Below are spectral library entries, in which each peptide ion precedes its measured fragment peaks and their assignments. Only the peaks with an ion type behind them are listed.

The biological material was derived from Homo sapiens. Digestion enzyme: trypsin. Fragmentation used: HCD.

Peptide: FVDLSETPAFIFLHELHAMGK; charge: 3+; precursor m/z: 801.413
102.055	49	imm E
104.053	45	imm M
110.071	107	imm H
120.080	999	imm F
129.102	271	y1-H2O
130.086	64	y1-NH3
147.112	110	y1
186.123	219	y2-H2O
187.107	31	y2-NH3
204.133	59	y2
219.148	687	a2
247.143	174	b2
300.115	33	internal-SET-H2O
312.152	38	internal-LSE-H2O
318.128	36	internal-SET
330.165	30	internal-LSE
335.173	45	y3
362.169	381	b3
406.207	38	y4
429.244	31	internal-PAFI
543.262	31	y5
656.346	40	y6
785.390	36	y7
805.929	195	y14++
856.448	104	y15++
922.447	123	y8
964.479	112	y17++
1035.529	48	y9
1078.539	65	y19++
1182.591	141	y10
1295.679	49	y11
1610.820	44	y14
Estimated confidence: high

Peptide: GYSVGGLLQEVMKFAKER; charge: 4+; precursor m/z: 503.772
101.071	31	imm Q
102.055	62	imm E
104.053	31	imm M
120.081	42	imm F
129.102	274	internal-VG-CO
136.075	999	imm Y
157.098	40	internal-VG
159.112	865	internal-SV-CO
175.118	145	y1
187.107	152	internal-SV
193.097	978	a2
221.091	159	b2
228.134	177	internal-GGL
242.151	50	internal-LQ
290.113	55	b3-H2O
304.161	42	y2
308.126	42	b3
432.254	39	y3
455.252	53	y7++
569.308	47	y9++
616.306	60	b7-H2O
624.328	66	y10-H2O++
624.825	143	y10-NH3++
625.322	162	y10-NH3++ iso1
633.334	149	y10++
650.357	138	y5
689.875	272	y11++
774.936	39	y13++
778.456	114	y6
803.441	369	y14++
909.489	154	y7
1137.595	71	y9
Estimated confidence: high

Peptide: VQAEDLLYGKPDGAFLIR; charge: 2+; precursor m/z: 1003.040
120.081	180	imm F
136.076	177	imm Y
158.093	56	y1-NH3
175.120	353	y1
186.125	66	internal-GK
199.182	72	internal-LL-CO
201.124	117	internal-DL-CO
227.177	56	internal-LL
228.135	324	b2
229.119	63	internal-DL
244.093	59	internal-DGA
288.205	63	y2
299.173	129	b3
316.115	95	internal-AED
329.147	63	internal-QAE
429.199	87	internal-AEDL
444.175	66	internal-QAED
543.240	132	b5
628.334	59	a6
656.325	195	b6
676.416	546	y6
769.419	98	b7
888.499	999	y8
932.478	68	b8
994.536	87	prec-NH3++
1016.603	136	y9
1073.614	799	y10
1236.676	766	y11
1349.760	293	y12
1462.835	76	y13
1777.962	88	y16
Estimated confidence: high